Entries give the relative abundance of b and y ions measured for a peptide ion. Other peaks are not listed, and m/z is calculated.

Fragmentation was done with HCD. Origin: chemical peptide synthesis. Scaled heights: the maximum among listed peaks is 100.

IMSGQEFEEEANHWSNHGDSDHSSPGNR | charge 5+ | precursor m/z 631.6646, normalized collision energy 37
175.119	32	y1
222.122	9	y4^2
245.132	33	b2
332.164	5	b3
346.183	12	y3
377.683	26	y7^2
443.236	100	y4
478.713	9	y9^2
530.268	59	y5
536.226	8	y10^2
551.565	3	y15^3
564.737	25	y11^2
597.251	14	y16^3
617.300	91	y6
633.266	27	y12^2
635.265	5	y17^3
658.944	8	y18^3
690.288	20	y13^2
701.959	7	y19^3
733.633	10	b19^3
733.804	34	y14^2
744.973	7	y20^3
754.359	70	y7
787.987	8	y21^3
826.843	26	y15^2
837.010	18	y22^3
869.386	11	y8
895.373	13	y16^2
952.394	6	y17^2
956.418	27	y9
987.913	10	y18^2
1071.445	11	y10
1116.956	6	y20^2
1128.466	36	y11
1181.477	4	y21^2
1255.011	3	y22^2
1265.525	8	y12
1466.600	9	y14

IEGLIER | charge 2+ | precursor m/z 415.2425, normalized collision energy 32
175.119	16	y1
243.134	19	b2
300.155	8	b3
304.162	6	y2
413.239	2	b4
417.246	11	y3
530.330	5	y4
587.351	100	y5
716.394	61	y6

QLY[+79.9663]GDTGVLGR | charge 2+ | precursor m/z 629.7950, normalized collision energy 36
175.119	28	y1
232.140	50	y2
242.150	9	b2
345.224	60	y3
444.293	15	y4
485.180	6	b3
501.314	51	y5
565.766	2	y10^2
602.362	100	y6
657.228	6	b5
717.389	25	y7
774.410	79	y8
1017.440	62	y9
1027.450	5	b9
1130.524	8	y10

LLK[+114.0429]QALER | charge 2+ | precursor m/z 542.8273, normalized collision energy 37
175.119	36	y1
227.175	7	b2
304.162	12	y2
417.246	19	y3
429.743	17	y6^2
469.313	18	b3
486.285	7	y7^2
488.283	58	y4
616.341	96	y5
858.479	100	y6
971.563	30	y7

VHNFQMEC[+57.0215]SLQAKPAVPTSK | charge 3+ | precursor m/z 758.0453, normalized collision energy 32
147.113	13	y1
234.145	24	y2
237.135	89	b2
335.193	8	y3
350.205	6	y7^2
351.178	24	b3
432.245	100	y4
443.697	4	b7^2
498.246	11	b4
513.801	4	y10^2
531.314	6	y5
602.351	4	y6
626.305	12	b5
693.874	5	y13^2
699.404	76	y7
757.345	6	b6
758.395	59	y14^2
827.499	13	y8
886.388	11	b7
887.945	4	y16^2
898.536	15	y9
961.479	7	y17^2
1018.501	9	y18^2
1026.594	8	y10
1133.450	10	b9
1246.534	4	b10
1374.593	4	b11
1386.741	5	y13
1445.630	5	b12

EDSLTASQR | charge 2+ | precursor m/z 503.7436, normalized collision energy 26
175.119	4	y1
245.077	12	b2
281.651	3	y5^2
303.178	5	y2
332.109	10	b3
390.210	30	y3
461.247	58	y4
562.294	100	y5
675.378	15	y6
762.410	28	y7
877.437	4	y8

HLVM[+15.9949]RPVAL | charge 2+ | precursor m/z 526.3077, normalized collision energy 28
132.102	6	y1
203.139	4	y2
251.150	100	b2
327.181	2	b5^2
350.219	10	b3
399.260	3	y4
425.242	15	b7^2
457.778	3	y8^2
460.760	21	b8^2
497.254	3	b4
555.361	4	y5
653.355	3	b5
702.397	21	y6
801.465	96	y7
849.476	2	b7
914.549	46	y8
920.513	1	b8

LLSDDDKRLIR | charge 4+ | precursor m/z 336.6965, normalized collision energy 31
175.119	19	y1
227.175	3	b2
267.508	7	y6^3
279.198	6	y4^2
288.203	3	y2
305.851	2	y7^3
343.245	95	y5^2
344.193	2	y8^3
373.204	5	y9^3
400.759	26	y6^2
458.272	44	y7^2
515.786	46	y8^2
559.302	100	y9^2
943.484	2	b8

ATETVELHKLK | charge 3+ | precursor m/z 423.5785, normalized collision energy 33
147.113	62	y1
173.092	73	b2
260.197	45	y2
263.179	11	y4^2
319.721	12	y5^2
384.242	19	y6^2
388.292	51	y3
433.777	44	y7^2
484.300	60	y8^2
525.351	74	y4
548.822	29	y9^2
599.346	14	y10^2
638.435	65	y5
767.477	100	y6
866.546	43	y7
967.594	27	y8
1096.636	2	y9

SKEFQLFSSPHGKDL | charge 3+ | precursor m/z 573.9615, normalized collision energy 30
132.102	60	y1
173.092	10	b3^2
216.134	99	b2
247.129	20	y2
285.156	26	y5^2
310.656	15	b5^2
333.682	67	y6^2
345.177	51	b3
367.198	12	b6^2
375.224	9	y3
377.198	18	y7^2
420.714	19	y8^2
432.245	46	y4
440.732	6	b7^2
492.245	23	b4
494.248	30	y9^2
550.790	28	y10^2
569.304	55	y5
614.820	18	y11^2
620.304	41	b5
644.820	6	b11^2
666.357	100	y6
688.354	49	y12^2
733.388	69	b6
737.378	14	b13^2
752.875	56	y13^2
753.389	80	y7
794.891	23	b14^2
840.421	98	y8
880.456	20	b7
987.489	82	y9
1054.520	9	b9
1100.573	42	y10

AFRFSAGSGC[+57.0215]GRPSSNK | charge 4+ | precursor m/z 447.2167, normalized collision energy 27
131.081	3	y2^2
147.113	11	y1
219.113	2	b2
261.156	3	y2
302.480	2	y8^3
305.161	5	b5^2
321.487	3	y9^3
340.679	4	b6^2
348.188	1	y3
350.498	8	y10^3
369.190	2	b7^2
373.201	11	y7^2
375.214	6	b3
412.706	1	b8^2
441.217	2	b9^2
453.217	20	y8^2
481.727	57	y9^2
522.282	5	b4
523.251	32	y15^3
525.243	43	y10^2
532.273	8	y5
553.754	100	y11^2
572.274	48	y16^3
589.273	21	y12^2
609.314	27	b5
632.789	5	y13^2
680.352	17	b6
737.373	12	b7
745.395	5	y7
763.352	1	b15^2
824.405	2	b8
905.426	2	y8
962.447	2	y9

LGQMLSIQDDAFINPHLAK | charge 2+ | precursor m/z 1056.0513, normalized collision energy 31
147.113	5	y1
171.113	6	b2
218.150	8	y2
299.171	100	b3
331.234	15	y3
430.212	37	b4
468.293	22	y4
543.296	12	b5
565.346	100	y5
630.328	11	b6
679.389	44	y6
741.391	3	y13^2
792.473	18	y7
939.541	18	y8
1010.578	21	y9
1101.525	3	b10
1125.605	17	y10
1240.632	29	y11
1319.630	3	b12
1368.691	39	y12
1481.775	20	y13
1568.807	53	y14
1681.891	15	y15
1812.931	5	y16